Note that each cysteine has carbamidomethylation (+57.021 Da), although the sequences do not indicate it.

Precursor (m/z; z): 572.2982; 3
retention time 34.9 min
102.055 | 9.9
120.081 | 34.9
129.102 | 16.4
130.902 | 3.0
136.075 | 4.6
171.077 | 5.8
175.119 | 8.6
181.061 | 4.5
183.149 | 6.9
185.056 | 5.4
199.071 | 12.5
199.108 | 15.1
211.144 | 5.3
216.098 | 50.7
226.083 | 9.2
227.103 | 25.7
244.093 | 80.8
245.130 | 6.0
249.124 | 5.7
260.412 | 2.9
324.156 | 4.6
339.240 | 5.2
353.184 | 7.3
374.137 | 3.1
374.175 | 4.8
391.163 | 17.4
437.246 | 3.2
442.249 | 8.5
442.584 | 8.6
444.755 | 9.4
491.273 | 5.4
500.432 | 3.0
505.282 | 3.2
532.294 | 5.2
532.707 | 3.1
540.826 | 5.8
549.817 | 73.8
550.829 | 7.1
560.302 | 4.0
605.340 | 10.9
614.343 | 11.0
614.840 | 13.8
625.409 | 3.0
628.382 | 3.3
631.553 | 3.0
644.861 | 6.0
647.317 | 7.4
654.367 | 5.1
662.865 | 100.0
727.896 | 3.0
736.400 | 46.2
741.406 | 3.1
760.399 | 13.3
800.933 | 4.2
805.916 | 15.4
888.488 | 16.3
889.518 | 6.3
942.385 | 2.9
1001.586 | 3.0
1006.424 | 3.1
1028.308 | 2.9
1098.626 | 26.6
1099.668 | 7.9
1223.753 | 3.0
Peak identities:
102.055	immonium E
120.081	immonium F
175.119	y1
183.149	internal PI-CO
199.108	internal PE-CO
211.144	internal PI
216.098	a2
226.083	b2-H2O
227.103	internal PE
244.093	b2
245.130	internal FP
324.156	y5²⁺
339.240	internal PIK
374.137	b3-NH3
374.175	internal EFP
391.163	b3
442.249	y11³⁺
442.584	y11³⁺ iso1
444.755	y7²⁺
491.273	y12³⁺
532.294	y4
549.817	y9²⁺
605.340	y10-H2O²⁺
614.343	y10²⁺
614.840	y10²⁺ iso1
647.317	y5
662.865	y11²⁺
727.896	y12-NH3²⁺
736.400	y12²⁺
760.399	y6
800.933	y13²⁺
888.488	y7
1001.586	y8
1098.626	y9
Likeliest peptide: NEFPEPIKLDKNDR
Reliability: 99%
Mods: none
Elemental formula: C75H119N21O25
Calculated mass: 1713.8686 Da
Error: +2.4 ppm
Explained intensity: 80%
Source protein: Ras-related protein Rab-7a (RAB7A, P51149)
Position in protein: 184-197
Organism: Homo sapiens
Order not fixed by the main ion series: K11-D13

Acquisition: This one is from Homo sapiens. Fragmented by HCD.